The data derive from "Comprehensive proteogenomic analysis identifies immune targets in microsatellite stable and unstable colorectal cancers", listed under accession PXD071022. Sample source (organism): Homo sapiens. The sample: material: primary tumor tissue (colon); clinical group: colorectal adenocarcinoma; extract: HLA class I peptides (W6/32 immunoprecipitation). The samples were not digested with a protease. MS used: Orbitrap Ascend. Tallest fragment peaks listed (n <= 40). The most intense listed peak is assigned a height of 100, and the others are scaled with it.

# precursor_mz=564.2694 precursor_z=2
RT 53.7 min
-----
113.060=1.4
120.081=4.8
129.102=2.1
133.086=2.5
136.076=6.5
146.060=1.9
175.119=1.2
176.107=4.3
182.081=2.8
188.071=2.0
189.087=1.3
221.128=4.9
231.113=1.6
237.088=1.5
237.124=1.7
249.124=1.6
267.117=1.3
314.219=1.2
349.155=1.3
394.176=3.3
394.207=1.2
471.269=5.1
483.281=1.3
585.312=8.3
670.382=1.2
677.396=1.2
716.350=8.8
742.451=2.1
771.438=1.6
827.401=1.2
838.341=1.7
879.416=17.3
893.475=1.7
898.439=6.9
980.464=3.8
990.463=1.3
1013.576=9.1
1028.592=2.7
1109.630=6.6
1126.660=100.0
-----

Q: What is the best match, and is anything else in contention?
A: FTYMNPAQR
P(correct): 0.99
Next best: none

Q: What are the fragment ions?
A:
  120.08 imm. F
  136.08 imm. Y
  175.12 y1
  221.13 a2
  231.11 b2-H2O
  249.12 b2
  394.18 b3-H2O
  471.27 y4
  585.31 y5
  716.35 y6
  879.42 y7
  980.46 y8

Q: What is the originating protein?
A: Transcription factor SOX-9 (SOX9, P48436), residues 466 to 474.

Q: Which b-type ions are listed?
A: b2.

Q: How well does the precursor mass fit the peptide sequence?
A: A theoretical m/z of 564.2688 puts the error at +1.1 ppm.